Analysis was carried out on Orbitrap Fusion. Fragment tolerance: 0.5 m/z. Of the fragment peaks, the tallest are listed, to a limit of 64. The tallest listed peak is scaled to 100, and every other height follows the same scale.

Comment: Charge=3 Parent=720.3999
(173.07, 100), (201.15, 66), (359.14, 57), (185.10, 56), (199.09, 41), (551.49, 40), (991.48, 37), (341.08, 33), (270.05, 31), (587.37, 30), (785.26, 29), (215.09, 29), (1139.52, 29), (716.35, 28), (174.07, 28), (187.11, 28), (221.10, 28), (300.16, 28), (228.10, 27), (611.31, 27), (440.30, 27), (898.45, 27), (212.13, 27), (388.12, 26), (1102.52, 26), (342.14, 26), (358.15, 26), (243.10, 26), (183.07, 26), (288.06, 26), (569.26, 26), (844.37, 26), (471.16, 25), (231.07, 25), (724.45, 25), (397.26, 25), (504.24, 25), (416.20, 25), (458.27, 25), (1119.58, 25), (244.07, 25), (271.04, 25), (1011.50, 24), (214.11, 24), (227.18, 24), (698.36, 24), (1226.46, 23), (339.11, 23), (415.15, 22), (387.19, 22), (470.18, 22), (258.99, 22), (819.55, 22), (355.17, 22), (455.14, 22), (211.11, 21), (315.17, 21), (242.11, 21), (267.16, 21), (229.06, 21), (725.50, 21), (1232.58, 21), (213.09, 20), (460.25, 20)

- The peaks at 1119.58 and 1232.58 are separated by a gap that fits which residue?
  The interval measures 113.00 and matches leucine or isoleucine (L/I), residue mass 113.08.

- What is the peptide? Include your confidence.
  SLSSLVVQLLQFQEEVFGK[Label:13C(6)15N(2)] 99%

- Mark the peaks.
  [(173.07, "a2"), (183.07, "b2-H2O"), (201.15, "b2"), (212.13, "y2"), (270.05, "b3-H2O"), (288.06, "b3"), (359.14, "y3"), (440.30, "y4-H2O"), (458.27, "y4"), (460.25, "a5"), (551.49, "y9-H2O^2"), (569.26, "y5-H2O or b6-H2O"), (587.37, "b6 or y5"), (698.36, "y6-H2O"), (716.35, "y6"), (844.37, "y7"), (991.48, "y8"), (1102.52, "y9-NH3"), (1119.58, "y9"), (1232.58, "y10")]

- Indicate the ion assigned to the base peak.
  m/z: 173.07 | Ion: a2 | Description: the first 2 residues (SL), charge 1+, minus CO

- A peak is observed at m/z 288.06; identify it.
  Peak at m/z 288.06, assigned b3: the first 3 residues (SLS), charge 1+.

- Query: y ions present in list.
  y2, y3, y4, y6, y7, y8, y9 and y10.